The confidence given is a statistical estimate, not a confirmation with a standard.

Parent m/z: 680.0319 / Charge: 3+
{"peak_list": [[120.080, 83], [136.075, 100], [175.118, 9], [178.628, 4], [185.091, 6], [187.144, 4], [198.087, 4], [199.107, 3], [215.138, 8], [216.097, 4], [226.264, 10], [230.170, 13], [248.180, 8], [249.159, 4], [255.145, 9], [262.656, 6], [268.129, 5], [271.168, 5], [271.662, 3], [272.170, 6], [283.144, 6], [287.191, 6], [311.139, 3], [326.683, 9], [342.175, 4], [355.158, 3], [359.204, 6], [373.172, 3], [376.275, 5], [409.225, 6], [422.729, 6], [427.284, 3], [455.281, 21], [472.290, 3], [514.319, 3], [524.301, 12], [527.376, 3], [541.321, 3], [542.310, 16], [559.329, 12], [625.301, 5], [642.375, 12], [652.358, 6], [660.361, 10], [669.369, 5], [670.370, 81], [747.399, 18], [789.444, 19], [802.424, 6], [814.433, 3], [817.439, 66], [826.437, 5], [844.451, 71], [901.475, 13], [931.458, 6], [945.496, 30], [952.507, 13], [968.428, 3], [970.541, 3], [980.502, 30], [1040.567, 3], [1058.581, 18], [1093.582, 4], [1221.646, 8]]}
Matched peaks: imm(Y) 136.075, imm(F) 120.080, b5 670.370, y8 844.451, b6 817.439, y9 945.496, b7 980.502, b3 455.281, a6 789.444, y7 747.399, y10 1058.581, b4 542.310, a7 952.507, whole tag 230.170, a5 642.375, b4-H2O 524.301, y6 660.361, y2-NH3 255.145, y1 175.118, int IT 215.138, y11 1221.646, y2 272.170, int PS 185.091, b5-H2O 652.358, b1 287.191, y8^2 422.729, y3 359.204, int FY-CO 283.144, y8-H2O 826.437, int IT-CO 187.144, b8 1093.582, int SQ-H2O 198.087, y3-NH3 342.175, int SQ 216.097, y4 472.290, y10-H2O 1040.567, a3 427.284, int FY 311.139, int TP 199.107, int PSTS 373.172, a4 514.319
Possible identities: {"[TMT6plex]-GPASQFYITPSTSLSPR": "almost certain"}
Modifications: a TMT 6/10/11-plex tag on the N-terminus
Formula: C89[13C]4H145N22[15N]O28
Precursor error: +0.2 ppm
Share of listed intensity explained: 85%
Backbone bonds with an ion: 14 of 16
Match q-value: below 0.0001
Organism: Homo sapiens
Observed mass: 2037.074 Da

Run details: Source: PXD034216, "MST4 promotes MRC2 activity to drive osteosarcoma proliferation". This one is from Homo sapiens. Experimental condition: strain: SaOS-2; material: osteosarcoma cells; tmt mix: MST4 overexpression and empty vector control, three replicates each. Proteins were proteolysed with trypsin. Acquired on Orbitrap Fusion with HCD.